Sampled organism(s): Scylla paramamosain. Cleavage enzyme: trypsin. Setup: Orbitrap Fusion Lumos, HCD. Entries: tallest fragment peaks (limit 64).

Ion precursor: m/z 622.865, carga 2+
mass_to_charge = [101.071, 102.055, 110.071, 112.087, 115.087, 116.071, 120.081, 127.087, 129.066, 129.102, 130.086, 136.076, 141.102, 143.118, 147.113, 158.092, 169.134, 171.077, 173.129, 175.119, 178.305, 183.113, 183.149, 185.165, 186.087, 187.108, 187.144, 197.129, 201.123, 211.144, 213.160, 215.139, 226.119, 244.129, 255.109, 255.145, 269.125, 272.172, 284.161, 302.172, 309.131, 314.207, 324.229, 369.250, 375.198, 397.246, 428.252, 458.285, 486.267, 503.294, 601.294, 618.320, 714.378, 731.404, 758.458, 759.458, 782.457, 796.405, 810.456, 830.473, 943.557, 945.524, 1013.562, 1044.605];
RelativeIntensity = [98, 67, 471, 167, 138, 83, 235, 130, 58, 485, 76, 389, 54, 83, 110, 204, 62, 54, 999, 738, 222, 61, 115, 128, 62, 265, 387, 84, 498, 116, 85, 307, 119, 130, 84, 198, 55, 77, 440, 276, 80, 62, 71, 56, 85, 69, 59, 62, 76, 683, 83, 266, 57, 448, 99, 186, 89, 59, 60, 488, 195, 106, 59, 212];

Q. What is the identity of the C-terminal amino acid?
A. R = arginine.

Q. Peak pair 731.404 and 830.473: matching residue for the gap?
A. The two peaks differ by 99.069; this matches valine (V), residue mass 99.068.

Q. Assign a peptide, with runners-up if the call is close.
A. {"SLTLVLDKAER": "almost certain, 99%"}

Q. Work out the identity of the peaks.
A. 173.129 [a2]; 175.119 [y1]; 503.294 [y4]; 201.123 [b2]; 830.473 [y7]; 731.404 [y6]; 284.161 [b3-18]; 187.144 [internal LT-28]; 215.139 [internal LT]; 302.172 [b3]; 618.320 [y5]; 1044.605 [y9]; 158.092 [y1-17]; 943.557 [y8]; 112.087 [imm. R-17]; 244.129 [internal DK]; 185.165 [internal LV-28]; 375.198 [y3]; 213.160 [internal LV]; 197.129 [internal LT-18]; 601.294 [y5-17]; 486.267 [y4-17]; 397.246 [b4-18]; 102.055 [imm. E]; 314.207 [internal TLV]; 183.113 [b2-18]; 428.252 [internal LDKA]; 714.378 [y6-17]

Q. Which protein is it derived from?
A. Dystonin (O3P69_016548, A0AAW0SHI8), residues 75 to 85.

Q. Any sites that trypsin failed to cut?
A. 1 missed: after K8.

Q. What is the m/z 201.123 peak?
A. The peak at m/z 201.123 is b2: the first 2 residues (SL), charge 1+.